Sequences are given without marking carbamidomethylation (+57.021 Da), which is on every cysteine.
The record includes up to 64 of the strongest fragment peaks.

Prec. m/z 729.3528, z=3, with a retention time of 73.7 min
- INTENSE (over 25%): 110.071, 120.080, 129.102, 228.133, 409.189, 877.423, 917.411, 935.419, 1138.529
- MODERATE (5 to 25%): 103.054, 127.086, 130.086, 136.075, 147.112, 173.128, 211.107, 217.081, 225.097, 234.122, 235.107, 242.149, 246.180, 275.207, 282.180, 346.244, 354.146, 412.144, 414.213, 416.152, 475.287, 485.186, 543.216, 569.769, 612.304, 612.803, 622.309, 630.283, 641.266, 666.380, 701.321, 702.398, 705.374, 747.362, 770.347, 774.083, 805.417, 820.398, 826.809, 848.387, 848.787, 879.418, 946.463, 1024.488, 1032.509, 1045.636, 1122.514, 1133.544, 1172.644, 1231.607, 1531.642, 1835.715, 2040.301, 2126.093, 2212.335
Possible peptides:
  LYHSEAFSINFGDTEEAKK: 0.99
Molecular formula: C98H144N24O33
Theoretical neutral mass: 2185.0328 Da
Mass error: +1.7 ppm
Intensity explained: 63%
Stretches of unproven order: L1-H3, S4-E5, T14-E15
Interpreted peaks:
110.071 imm(H)
120.080 imm(F)
129.102 y1-18
130.086 y1-17
136.075 imm(Y)
147.112 y1
217.081 internal-SE
225.097 internal-HS
228.133 internal-IN
235.107 internal-FS
275.207 y2
346.244 y3
414.213 b3
475.287 y4
569.769 y10(2+)
630.283 b5
701.321 b6
705.374 y6
820.398 y7
848.387 b7
877.423 y8
917.411 b8-18
935.419 b8
1024.488 y9
1138.529 y10

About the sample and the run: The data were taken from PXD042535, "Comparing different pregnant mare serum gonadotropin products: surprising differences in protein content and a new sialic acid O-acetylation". The sample was prepared from Equus caballus. Sample details: material: pregnant mare serum gonadotropin product; product: company D. Digestion enzyme: trypsin. The instrument was Q Exactive.